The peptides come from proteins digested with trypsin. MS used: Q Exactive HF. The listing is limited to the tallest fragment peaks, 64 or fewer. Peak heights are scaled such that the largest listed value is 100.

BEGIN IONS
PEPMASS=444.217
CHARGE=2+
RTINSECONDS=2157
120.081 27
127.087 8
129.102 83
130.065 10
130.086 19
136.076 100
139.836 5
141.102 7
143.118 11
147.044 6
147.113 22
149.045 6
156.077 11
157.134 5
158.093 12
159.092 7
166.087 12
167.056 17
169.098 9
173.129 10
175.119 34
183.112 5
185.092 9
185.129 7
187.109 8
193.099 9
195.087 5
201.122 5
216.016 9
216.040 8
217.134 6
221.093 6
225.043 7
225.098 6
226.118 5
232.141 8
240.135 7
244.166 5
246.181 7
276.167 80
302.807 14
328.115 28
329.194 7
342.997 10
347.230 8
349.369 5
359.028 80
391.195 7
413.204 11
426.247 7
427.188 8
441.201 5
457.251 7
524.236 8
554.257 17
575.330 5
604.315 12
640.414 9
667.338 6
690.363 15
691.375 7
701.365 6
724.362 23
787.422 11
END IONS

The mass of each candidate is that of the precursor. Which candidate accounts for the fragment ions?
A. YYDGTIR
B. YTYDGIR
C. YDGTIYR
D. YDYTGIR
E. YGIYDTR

E (YGIYDTR).

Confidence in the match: firm
What each peak is: y1 (175.119), y2 (276.167), y3 (391.195), y4 (554.257), y5 (667.338), y6 (724.362), b2 (221.093), y1-NH3 (158.093), a2 (193.099), imm Y (136.076)